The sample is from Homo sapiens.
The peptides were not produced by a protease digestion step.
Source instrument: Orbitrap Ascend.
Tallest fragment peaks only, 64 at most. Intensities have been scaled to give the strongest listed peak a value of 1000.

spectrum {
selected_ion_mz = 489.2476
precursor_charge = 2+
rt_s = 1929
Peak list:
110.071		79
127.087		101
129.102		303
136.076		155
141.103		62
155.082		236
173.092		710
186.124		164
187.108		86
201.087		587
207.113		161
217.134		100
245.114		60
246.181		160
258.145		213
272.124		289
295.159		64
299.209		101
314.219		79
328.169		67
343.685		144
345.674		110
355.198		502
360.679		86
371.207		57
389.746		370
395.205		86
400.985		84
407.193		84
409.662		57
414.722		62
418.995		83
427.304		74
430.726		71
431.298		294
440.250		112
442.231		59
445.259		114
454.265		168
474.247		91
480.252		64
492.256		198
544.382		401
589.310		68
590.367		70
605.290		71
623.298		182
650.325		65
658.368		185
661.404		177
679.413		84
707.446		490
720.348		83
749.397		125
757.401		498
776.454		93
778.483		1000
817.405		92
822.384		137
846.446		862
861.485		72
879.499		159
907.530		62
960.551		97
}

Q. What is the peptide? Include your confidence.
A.
1. MPVAHSPPAA [0.99]

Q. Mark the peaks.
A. 110.071 (imm H) | 258.145 (y3) | 328.169 (b3) | 355.198 (y4) | 360.679 (b7^2) | 395.205 (int. VAHS) | 414.722 (y9-H2O^2) | 442.231 (y5) | 492.256 (int. PVAHS) | 589.310 (int. PVAHSP) | 605.290 (b6-H2O) | 623.298 (b6) | 650.325 (y7) | 720.348 (b7) | 749.397 (y8) | 817.405 (b8) | 846.446 (y9)
Probably co-isolated: AEAYLGKKV (2+), giving 201.087 (b2) | 246.181 (y2) | 272.124 (b3) | 431.298 (y4) | 544.382 (y5) | 707.446 (y6) | 778.483 (y7) | 861.485 (b8) | 907.530 (y8)